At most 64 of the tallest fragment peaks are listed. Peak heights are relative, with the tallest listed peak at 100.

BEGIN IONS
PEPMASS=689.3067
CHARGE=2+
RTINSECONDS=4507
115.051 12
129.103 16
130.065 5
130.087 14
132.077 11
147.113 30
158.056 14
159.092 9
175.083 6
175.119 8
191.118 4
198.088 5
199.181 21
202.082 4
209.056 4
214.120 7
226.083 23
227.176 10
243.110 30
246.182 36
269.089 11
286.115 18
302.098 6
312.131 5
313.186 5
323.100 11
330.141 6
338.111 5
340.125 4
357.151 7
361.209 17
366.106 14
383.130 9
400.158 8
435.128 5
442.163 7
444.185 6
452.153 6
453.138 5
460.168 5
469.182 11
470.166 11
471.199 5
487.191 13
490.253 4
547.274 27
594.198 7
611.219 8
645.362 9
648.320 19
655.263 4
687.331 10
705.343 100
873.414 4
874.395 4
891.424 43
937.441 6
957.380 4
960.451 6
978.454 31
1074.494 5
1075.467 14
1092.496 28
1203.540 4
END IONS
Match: (+43.01)-NQNSWGTGEDVK (secure, 99%)
Modifications: carbamylation on the N-terminus; Molecular formula: C56H84N18O23; Calculated mass: 1376.5957 Da; Protein: Lamin-B1 (LMNB1, P20700); Location: 517-528; Observed mass: 1376.599 Da; Order not shown by the fragments: none
Marked peaks: 129.10 = y1-H2O, 130.09 = y1-NH3, 147.11 = y1, 158.06 = b1, 159.09 = immonium W, 202.08 = internal NS, 243.11 = internal QN, 246.18 = y2, 269.09 = b2-NH3, 286.12 = b2, 302.10 = internal GED, 312.13 = internal QNS-H2O, 330.14 = internal QNS, 361.21 = y3, 383.13 = b3-NH3, 400.16 = b3, 469.18 = b4-H2O, 470.17 = b4-NH3, 487.19 = b4, 490.25 = y4, 547.27 = y5, 648.32 = y6, 655.26 = b5-H2O, 687.33 = y7-H2O, 705.34 = y7, 873.41 = y8-H2O, 874.40 = y8-NH3, 891.42 = y8, 960.45 = y9-H2O, 978.45 = y9, 1074.49 = y10-H2O, 1075.47 = y10-NH3, 1092.50 = y10, 1203.54 = y11-NH3

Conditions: The biological source of the sample is Homo sapiens. Recorded for this sample: strain: HEK293T; material: cells; method: Q Exactive, data-dependent MS/MS. Protease used: trypsin. The method of fragmentation was HCD.